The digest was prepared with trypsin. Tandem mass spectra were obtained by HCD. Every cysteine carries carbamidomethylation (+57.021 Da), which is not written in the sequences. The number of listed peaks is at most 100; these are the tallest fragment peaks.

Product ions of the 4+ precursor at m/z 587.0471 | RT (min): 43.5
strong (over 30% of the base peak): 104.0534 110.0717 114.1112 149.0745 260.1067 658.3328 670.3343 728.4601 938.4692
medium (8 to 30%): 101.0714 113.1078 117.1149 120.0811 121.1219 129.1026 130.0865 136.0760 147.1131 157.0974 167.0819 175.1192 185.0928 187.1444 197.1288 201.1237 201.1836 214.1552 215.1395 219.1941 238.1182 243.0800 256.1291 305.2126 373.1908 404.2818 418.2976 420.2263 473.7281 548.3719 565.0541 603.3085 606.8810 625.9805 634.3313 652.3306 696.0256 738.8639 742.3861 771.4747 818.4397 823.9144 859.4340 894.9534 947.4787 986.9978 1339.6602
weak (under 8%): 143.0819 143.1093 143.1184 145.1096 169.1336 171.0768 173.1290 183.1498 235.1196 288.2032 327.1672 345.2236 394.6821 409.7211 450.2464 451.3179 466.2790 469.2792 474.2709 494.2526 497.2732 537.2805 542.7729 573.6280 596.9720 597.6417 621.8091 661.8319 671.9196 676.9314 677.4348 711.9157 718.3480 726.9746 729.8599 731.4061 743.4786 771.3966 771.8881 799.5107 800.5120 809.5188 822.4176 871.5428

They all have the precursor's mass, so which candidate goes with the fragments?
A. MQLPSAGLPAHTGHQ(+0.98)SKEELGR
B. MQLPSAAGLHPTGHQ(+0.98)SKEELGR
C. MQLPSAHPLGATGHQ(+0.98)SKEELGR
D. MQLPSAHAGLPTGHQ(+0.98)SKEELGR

It is B, MQLPSAAGLHPTGHQ(+0.98)SKEELGR. Per candidate, the matched b and y ions number 20 for A, 24 for B, 21 for C and 22 for D.

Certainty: 0.99
Ions assigned: 101.07 = imm Q; 104.05 = imm M; 110.07 = imm H; 143.08 = int. AA; 157.10 = int. PS-28; 167.08 = int. PS-18; 175.12 = y1; 185.09 = int. PS; 235.12 = int. HP; 238.12 = int. PSA-18; 243.08 = b2-17; 256.13 = int. PSA; 260.11 = b2; 327.17 = int. PSAA; 345.22 = y3; 373.19 = b3; 409.72 = y7(2+); 474.27 = y4; 497.27 = int. PSAAGL; 542.77 = y9(2+); 596.97 = y17(3+); 603.31 = y5; 621.81 = y11(2+); 625.98 = y18(3+); 658.33 = y19(3+); 670.33 = y12(2+); 696.03 = y20(3+); 729.86 = y13-18(2+); 731.41 = y6; 738.86 = y13(2+); 818.44 = y7; 823.91 = y15(2+); 859.43 = y16(2+); 894.95 = y17(2+); 938.47 = y18(2+); 947.48 = y8; 987.00 = y19(2+); 1339.66 = y12